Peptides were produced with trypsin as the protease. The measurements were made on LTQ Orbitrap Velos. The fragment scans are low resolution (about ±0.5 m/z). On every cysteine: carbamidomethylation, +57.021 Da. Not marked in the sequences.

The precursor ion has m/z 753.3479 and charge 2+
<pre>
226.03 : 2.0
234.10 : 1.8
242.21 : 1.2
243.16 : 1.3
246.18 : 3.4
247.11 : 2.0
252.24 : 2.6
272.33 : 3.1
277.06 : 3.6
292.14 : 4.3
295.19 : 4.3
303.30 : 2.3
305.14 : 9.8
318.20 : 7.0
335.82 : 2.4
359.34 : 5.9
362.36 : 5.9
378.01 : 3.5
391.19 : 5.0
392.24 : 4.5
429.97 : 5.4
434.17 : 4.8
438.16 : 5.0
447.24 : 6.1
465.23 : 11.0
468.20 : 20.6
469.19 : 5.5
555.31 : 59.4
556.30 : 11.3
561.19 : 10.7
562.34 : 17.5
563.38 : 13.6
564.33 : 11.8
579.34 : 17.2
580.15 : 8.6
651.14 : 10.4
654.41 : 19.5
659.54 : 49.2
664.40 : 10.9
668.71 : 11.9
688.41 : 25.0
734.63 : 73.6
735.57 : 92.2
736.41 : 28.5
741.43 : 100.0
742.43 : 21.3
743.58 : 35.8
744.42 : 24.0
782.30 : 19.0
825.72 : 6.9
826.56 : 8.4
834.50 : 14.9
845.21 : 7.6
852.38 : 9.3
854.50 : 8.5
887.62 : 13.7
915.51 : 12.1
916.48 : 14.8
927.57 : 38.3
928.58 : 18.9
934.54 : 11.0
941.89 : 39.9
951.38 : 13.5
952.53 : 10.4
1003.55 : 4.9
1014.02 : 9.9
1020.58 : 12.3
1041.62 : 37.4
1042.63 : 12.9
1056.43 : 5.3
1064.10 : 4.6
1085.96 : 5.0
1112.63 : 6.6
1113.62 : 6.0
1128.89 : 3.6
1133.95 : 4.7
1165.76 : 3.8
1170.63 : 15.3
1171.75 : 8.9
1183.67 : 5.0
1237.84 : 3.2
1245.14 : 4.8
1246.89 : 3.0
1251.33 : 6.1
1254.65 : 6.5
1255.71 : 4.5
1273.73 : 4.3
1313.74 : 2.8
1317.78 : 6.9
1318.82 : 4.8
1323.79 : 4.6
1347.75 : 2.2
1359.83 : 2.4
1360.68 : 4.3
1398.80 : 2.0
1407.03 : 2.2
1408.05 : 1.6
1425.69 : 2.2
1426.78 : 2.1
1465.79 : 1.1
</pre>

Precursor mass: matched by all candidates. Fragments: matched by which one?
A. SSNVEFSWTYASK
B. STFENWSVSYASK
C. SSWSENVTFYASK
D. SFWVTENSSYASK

Answer: B

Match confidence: 0.99
Fragment matches: y2 234.10; y3 305.14; y4 468.20; y5 555.31; y6 654.41; y7 741.43; y8 927.57; y9 1041.62; y10 1170.63; y11 1317.78; y11^2+ 659.54; b4 465.23; b5 579.34; b7 852.38; b8 951.38; b3-H2O 318.20; b4-H2O 447.24; b5-H2O 561.19; b5-NH3 562.34; b8-NH3 934.54; b9-H2O 1020.58; b10-H2O 1183.67; b11-H2O 1254.65; y4 M+1 469.19; y5 M+1 556.30; b5 M+1 580.15; y7 M+1 742.43; y8 M+1 928.58; b8 M+1 952.53; y9 M+1 1042.63; y10 M+1 1171.75; y11 M+1 1318.82